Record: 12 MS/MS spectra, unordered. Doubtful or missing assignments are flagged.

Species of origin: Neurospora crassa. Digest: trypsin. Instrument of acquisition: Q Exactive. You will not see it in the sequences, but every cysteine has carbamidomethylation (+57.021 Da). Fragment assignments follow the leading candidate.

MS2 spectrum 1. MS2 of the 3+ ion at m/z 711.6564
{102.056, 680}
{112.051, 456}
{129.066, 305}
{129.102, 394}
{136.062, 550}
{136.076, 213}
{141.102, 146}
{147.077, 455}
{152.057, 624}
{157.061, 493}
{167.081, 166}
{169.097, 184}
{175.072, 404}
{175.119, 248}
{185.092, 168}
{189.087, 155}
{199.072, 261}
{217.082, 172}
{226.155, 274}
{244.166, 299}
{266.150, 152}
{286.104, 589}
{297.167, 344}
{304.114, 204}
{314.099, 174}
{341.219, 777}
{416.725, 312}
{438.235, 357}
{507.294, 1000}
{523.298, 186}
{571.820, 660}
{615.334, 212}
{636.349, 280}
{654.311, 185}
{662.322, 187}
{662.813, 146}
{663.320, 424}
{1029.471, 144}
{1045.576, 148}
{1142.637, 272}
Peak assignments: {"y2": 244.166, "y3": 341.219, "b2": 175.072, "b3": 304.114, "y1-H2O": 129.102, "y2-H2O": 226.155, "y5-H3PO4": 507.294, "y9-NH3": 1029.471, "y10-H3PO4": 1045.576, "y10-H3PO4^2": 523.298, "y11-H3PO4": 1142.637, "y11-H3PO4^2": 571.820, "y12-H3PO4^2": 615.334, "b2-H2O": 157.061, "b3-H2O": 286.104, "a2": 147.077, "int. SP-H2O": 167.081, "int. SP": 185.092, "int. TS": 189.087, "int. SE-H2O": 199.072, "int. SE": 217.082, "int. PPIGRD": 636.349, "imm(E)": 102.056}
Hits:
1) SSEADNTTSPPIGRDPS(+79.97)PPK | 90%
Mods: phosphorylation on S17
Monoisotopic mass: 2131.9423 Da
Bond coverage: 4 of 19
From protein: Myosin chain-like-1 protein (mcl-1, Q1K6U1)
Location: 59-78
Protein's organism: Neurospora crassa
Precursor neutral mass: 2131.947 Da

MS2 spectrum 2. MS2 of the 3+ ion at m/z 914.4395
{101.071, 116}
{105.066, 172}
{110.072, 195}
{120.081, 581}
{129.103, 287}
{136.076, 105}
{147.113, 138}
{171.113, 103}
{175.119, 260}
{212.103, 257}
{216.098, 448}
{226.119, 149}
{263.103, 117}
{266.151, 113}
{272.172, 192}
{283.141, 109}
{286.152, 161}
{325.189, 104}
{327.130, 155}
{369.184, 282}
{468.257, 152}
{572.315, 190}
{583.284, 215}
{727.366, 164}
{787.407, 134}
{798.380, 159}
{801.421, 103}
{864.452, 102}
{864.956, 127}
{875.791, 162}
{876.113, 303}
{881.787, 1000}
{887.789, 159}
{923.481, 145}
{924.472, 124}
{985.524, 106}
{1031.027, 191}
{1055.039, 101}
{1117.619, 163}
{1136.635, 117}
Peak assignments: {"y1": 175.119, "y2": 272.172, "y16^2": 801.421, "y18^2": 923.481, "y20^2": 1031.027, "b2": 286.152, "y9-NH3": 985.524, "b3-H3PO4": 369.184, "b4-H3PO4": 468.257, "b5-H3PO4": 583.284, "b7-H3PO4": 798.380, "prec-H3PO4^3": 881.787, "int. AV": 171.113, "int. NP": 212.103, "int. TN": 216.098, "imm(F)": 120.081}
Hits:
1) RET(+79.97)VDTNPFPSSAVASPTTAGRFPR | 90%
Mods: phosphorylation on T3
Monoisotopic mass: 2740.2970 Da
Bond coverage: 6 of 24
From protein: GYF domain-containing protein (NCU09657, Q7S266)
Location: 250-274
Protein's organism: Neurospora crassa
Precursor neutral mass: 2740.297 Da

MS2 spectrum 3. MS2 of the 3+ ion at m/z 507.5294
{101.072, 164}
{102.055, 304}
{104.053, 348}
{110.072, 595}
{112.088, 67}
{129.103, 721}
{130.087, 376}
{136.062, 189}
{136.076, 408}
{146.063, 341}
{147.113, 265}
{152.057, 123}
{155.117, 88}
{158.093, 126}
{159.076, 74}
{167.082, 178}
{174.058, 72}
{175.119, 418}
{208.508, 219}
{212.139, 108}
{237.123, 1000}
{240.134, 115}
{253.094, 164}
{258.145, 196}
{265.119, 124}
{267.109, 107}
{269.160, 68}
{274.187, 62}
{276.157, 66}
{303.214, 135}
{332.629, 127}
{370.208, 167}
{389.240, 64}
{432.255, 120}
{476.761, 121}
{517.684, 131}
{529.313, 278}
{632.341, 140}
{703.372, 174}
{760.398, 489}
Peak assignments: {"y1": 147.113, "y2": 276.157, "y3": 389.240, "b1": 174.058, "y1-H2O": 129.103, "y1-NH3": 130.087, "y2-H2O": 258.145, "b9-H3PO4^2": 517.684, "a1": 146.063, "imm(E)": 102.055, "imm(M)": 104.053, "imm(H)": 110.072}
Hits:
1) (+42.01)-MEHDHS(+79.97)ASDIEK | 65%
2) (+42.01)-MEHDHSAS(+79.97)DIEK | 25%
From protein: Monosaccharide transporter (NCU04537, Q7RWH1)
Location: 1-12
Protein's organism: Neurospora crassa
Precursor neutral mass: 1519.566 Da

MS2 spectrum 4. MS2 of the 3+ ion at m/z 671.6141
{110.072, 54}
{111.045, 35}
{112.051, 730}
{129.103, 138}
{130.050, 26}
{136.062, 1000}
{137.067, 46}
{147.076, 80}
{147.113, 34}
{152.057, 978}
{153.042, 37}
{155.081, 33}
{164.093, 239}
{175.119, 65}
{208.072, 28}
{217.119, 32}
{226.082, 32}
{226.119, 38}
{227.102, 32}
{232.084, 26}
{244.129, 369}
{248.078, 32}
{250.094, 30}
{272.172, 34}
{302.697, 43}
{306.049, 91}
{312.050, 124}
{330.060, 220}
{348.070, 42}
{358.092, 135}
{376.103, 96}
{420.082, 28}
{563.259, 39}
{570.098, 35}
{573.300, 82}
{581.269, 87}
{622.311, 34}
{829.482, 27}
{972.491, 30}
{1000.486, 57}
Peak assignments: {"y1": 147.113, "y6": 622.311, "b3": 244.129, "y1-H2O": 129.103, "b2-H2O": 155.081, "b3-H2O": 226.119, "imm(H)": 110.072}
Hits:
1) ATASMEEAQS(+79.97)PHAAESSTK | 45%
2) ATASMEEAQSPHAAES(+79.97)STK | 5%
3) something unlisted | 50%
Precursor neutral mass: 2011.820 Da

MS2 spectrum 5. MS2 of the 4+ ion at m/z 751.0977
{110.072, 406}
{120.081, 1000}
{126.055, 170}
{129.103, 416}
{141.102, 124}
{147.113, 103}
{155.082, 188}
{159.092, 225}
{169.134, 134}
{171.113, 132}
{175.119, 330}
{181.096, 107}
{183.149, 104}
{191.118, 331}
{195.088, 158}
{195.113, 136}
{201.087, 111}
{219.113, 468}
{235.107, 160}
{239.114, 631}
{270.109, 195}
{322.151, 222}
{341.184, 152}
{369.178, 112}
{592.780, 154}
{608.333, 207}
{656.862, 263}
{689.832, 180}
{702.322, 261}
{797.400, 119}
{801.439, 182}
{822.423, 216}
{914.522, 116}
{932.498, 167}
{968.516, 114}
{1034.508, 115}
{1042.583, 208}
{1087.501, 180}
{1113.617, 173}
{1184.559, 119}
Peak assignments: {"y1": 175.119, "y9": 1087.501, "y10": 1184.559, "y10^2": 592.780, "y12^2": 689.832, "b2": 239.114, "b3-H3PO4": 322.151, "imm(H)": 110.072}
Hits:
1) THT(+79.97)PVDATQAHAGQKPPPPQINSDEER | 55%
2) something unlisted | 45%
Precursor neutral mass: 3000.362 Da

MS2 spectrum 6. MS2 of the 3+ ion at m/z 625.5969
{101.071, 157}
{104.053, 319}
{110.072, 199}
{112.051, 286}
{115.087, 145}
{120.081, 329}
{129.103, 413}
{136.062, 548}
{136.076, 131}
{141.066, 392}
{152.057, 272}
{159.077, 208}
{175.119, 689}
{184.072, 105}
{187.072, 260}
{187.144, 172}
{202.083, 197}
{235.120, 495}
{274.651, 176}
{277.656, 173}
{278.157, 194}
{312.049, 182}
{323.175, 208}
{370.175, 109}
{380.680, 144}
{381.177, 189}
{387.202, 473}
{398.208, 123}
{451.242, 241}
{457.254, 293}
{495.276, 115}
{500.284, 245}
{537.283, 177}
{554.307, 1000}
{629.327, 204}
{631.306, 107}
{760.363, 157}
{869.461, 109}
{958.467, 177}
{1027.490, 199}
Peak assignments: {"y1": 175.119, "y3": 387.202, "y4": 500.284, "y5": 629.327, "y6": 760.363, "y8": 958.467, "b2": 187.072, "y3-NH3": 370.175, "y9-H3PO4": 1027.490, "y11-H3PO4^2": 631.306, "a2": 159.077, "imm(Q)": 101.071, "imm(M)": 104.053, "imm(H)": 110.072}
Hits:
1) ADSNQPHS(+79.97)PTMELPDR | 98%
Mods: phosphorylation on S8
Monoisotopic mass: 1873.7666 Da
Bond coverage: 7 of 15
From protein: Sterol 3-beta-glucosyltransferase (apg-12, Q7S1I0)
Location: 78-93
Protein's organism: Neurospora crassa
Precursor neutral mass: 1873.769 Da

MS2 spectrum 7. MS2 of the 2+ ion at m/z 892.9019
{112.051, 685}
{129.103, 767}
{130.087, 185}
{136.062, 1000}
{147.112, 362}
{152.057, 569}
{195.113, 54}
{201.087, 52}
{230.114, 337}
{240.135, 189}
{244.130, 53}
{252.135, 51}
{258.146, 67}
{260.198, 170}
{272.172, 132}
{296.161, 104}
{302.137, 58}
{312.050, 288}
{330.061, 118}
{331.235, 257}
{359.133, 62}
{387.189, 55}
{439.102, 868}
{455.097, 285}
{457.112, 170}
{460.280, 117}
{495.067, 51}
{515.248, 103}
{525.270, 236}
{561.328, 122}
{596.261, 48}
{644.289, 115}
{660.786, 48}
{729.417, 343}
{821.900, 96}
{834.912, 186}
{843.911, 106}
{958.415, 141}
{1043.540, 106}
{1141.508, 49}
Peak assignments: {"y1": 147.112, "y2": 260.198, "y3": 331.235, "y4": 460.280, "y5": 561.328, "y7": 729.417, "y11": 1141.508, "b2": 258.146, "b3": 387.189, "b5": 515.248, "b6": 644.289, "y1-H2O": 129.103, "y1-NH3": 130.087, "y11-H3PO4": 1043.540, "b2-H2O": 240.135, "b10-H3PO4": 958.415, "prec-H3PO4^2": 843.911, "int. ATE": 302.137}
Hits:
1) KEEGAEGSTS(+79.97)PATEALK | 75%
2) KEEGAEGS(+79.97)TSPATEALK | 15%
3) KEEGAEGST(+79.97)SPATEALK | 10%
From protein: Grp1p (NCU07735, Q7S8Q6)
Location: 175-191
Protein's organism: Neurospora crassa
Precursor neutral mass: 1783.789 Da

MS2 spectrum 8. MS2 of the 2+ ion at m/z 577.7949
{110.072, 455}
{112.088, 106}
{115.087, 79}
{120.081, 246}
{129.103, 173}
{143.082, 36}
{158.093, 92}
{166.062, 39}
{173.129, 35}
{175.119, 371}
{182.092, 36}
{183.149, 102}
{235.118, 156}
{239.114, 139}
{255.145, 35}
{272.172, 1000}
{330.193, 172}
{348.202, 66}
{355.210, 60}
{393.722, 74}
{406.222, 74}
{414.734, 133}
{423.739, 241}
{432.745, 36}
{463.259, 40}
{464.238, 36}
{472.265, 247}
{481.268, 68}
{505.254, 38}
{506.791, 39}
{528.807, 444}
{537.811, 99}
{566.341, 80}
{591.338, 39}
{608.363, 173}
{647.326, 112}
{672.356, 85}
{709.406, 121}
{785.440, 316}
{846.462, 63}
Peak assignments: {"y1": 175.119, "y2": 272.172, "b3": 348.202, "y1-NH3": 158.093, "y2-NH3": 255.145, "y3-H3PO4": 355.210, "y5-H3PO4": 608.363, "y6-H3PO4": 709.406, "y7-H3PO4": 846.462, "y7-H3PO4^2": 423.739, "y8-H3PO4^2": 472.265, "b3-H2O": 330.193, "b7-H3PO4": 785.440, "a2": 183.149, "prec-H3PO4^2": 528.807, "int. PH": 235.118, "int. HT": 239.114, "imm(H)": 110.072, "imm(R-NH3)": 112.088}
Hits:
1) LPHTPRT(+79.97)PR | 95%
Mods: phosphorylation on T7
Monoisotopic mass: 1153.5757 Da
Bond coverage: 3 of 8
From protein: Mannosyl-oligosaccharide glucosidase (NCU01768, Q7RU87)
Location: 910-918
Protein's organism: Neurospora crassa
Precursor neutral mass: 1153.575 Da

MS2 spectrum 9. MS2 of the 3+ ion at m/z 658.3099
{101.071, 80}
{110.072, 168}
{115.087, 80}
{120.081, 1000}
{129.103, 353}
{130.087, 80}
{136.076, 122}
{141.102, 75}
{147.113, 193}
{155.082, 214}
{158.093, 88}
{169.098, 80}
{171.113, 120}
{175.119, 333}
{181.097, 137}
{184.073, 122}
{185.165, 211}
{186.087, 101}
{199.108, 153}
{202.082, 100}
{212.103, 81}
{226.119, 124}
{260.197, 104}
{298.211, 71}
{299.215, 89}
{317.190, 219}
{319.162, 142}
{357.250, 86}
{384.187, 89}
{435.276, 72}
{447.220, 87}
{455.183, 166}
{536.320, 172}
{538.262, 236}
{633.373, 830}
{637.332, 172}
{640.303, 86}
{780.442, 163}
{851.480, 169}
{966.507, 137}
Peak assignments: {"y1": 175.119, "y3": 435.276, "y4": 536.320, "y5": 633.373, "y5^2": 317.190, "y6": 780.442, "y7": 851.480, "y8": 966.507, "y1-NH3": 158.093, "b2-H3PO4": 155.082, "b6-H3PO4": 538.262, "b7-H3PO4": 637.332, "int. PT-CO": 171.113, "int. PT-H2O": 181.097, "int. SN-H2O": 184.073, "int. GQ": 186.087, "int. PT": 199.108, "int. SN": 202.082, "int. PTGQ": 384.187, "imm(Q)": 101.071, "imm(F)": 120.081}
Hits:
1) AT(+79.97)PTGQVSNADAFPTLFR | 90%
2) ATPT(+79.97)GQVSNADAFPTLFR | 5%
Mods: phosphorylation on T2
Monoisotopic mass: 1971.9092 Da
Bond coverage: 7 of 17
From protein: PUM-HD domain-containing protein (NCU16560, V5IR29)
Location: 255-272
Protein's organism: Neurospora crassa
Precursor neutral mass: 1971.908 Da

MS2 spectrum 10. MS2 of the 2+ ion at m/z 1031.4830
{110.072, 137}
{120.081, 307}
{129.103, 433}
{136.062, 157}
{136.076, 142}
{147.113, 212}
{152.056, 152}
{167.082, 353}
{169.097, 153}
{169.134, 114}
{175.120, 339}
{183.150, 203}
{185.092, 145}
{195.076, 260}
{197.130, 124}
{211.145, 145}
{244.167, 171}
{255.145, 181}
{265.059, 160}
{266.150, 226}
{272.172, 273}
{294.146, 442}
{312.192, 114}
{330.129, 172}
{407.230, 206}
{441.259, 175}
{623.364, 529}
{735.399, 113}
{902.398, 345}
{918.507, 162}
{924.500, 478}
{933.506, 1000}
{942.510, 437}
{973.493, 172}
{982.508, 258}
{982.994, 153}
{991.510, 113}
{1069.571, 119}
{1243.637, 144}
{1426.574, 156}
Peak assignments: {"y1": 175.120, "y2": 272.172, "b5": 441.259, "y2-NH3": 255.145, "y12-H3PO4": 1243.637, "b7-H3PO4": 623.364, "b9-NH3": 902.398, "prec-H3PO4^2": 982.508, "imm(F)": 120.081}
Hits:
1) LGGGRIS(+79.97)PTSSIVS(+79.97)GFNPR | 25%
2) LGGGRIS(+79.97)PTSS(+79.97)IVSGFNPR | 15%
3) LGGGRIS(+79.97)PTS(+79.97)SIVSGFNPR | 10%
4) LGGGRIS(+79.97)PT(+79.97)SSIVSGFNPR | 5%
5) something unlisted | 45%
Precursor neutral mass: 2060.951 Da

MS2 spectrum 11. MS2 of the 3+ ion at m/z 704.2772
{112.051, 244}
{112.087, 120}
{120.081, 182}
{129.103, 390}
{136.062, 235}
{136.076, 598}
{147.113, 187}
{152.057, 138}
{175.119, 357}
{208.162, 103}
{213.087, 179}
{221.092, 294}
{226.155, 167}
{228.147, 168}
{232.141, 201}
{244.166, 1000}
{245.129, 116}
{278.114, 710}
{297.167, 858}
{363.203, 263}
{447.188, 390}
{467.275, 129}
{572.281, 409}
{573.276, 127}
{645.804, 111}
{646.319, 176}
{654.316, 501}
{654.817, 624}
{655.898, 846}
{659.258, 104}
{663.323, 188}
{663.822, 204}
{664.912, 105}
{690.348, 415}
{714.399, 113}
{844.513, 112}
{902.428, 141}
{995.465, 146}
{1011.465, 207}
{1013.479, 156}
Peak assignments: {"y1": 147.113, "y2": 244.166, "y6": 690.348, "y8": 902.428, "b2": 221.092, "b3": 278.114, "y1-H2O": 129.103, "y2-H2O": 226.155, "int. DPFS": 447.188, "imm(F)": 120.081, "imm(Y)": 136.076}
Hits:
1) YGGLPSDNGS(+79.97)T(+79.97)PDPFSDPK | 40%
2) YGGLPS(+79.97)DNGST(+79.97)PDPFSDPK | 35%
3) YGGLPS(+79.97)DNGS(+79.97)TPDPFSDPK | 15%
From protein: chitin synthase (chs-5, Q7RVP6)
Location: 781-799
Protein's organism: Neurospora crassa
Precursor neutral mass: 2109.810 Da

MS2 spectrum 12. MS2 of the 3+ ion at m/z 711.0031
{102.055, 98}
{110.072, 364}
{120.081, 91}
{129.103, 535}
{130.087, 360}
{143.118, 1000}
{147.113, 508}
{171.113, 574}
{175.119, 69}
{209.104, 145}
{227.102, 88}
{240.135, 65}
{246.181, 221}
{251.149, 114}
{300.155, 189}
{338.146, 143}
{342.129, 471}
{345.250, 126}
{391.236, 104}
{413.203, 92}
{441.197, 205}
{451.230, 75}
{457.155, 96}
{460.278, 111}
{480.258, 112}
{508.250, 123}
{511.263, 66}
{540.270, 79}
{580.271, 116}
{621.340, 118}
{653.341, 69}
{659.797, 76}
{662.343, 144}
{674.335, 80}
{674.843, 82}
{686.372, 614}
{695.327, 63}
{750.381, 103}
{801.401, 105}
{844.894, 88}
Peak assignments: {"y1": 147.113, "y2": 246.181, "y3": 345.250, "y4": 460.278, "y6": 686.372, "y7": 801.401, "b2": 171.113, "b3": 300.155, "b5": 508.250, "b6": 621.340, "b7": 750.381, "y1-H2O": 129.103, "y1-NH3": 130.087, "b13-H3PO4^2": 674.335, "b16-H3PO4^2": 844.894, "a2": 143.118, "a5": 480.258, "int. AH": 209.104, "int. PE": 227.102, "int. HL": 251.149, "int. EAH": 338.146, "int. DPE": 342.129, "int. VDPE": 441.197, "int. EAHL": 451.230, "int. DPED": 457.155, "int. PEDVV": 540.270, "imm(E)": 102.055, "imm(H)": 110.072, "b13-H3PO4^2 iso1": 674.843}
Hits:
1) AVEAHLEKEGS(+79.97)VDPEDVVK | 99%
Mods: phosphorylation on S11
Monoisotopic mass: 2129.9882 Da
Bond coverage: 11 of 18
From protein: H/ACA ribonucleoprotein complex subunit 2 (NCU08951, Q1K6L4)
Location: 50-68
Protein's organism: Neurospora crassa
Precursor neutral mass: 2129.987 Da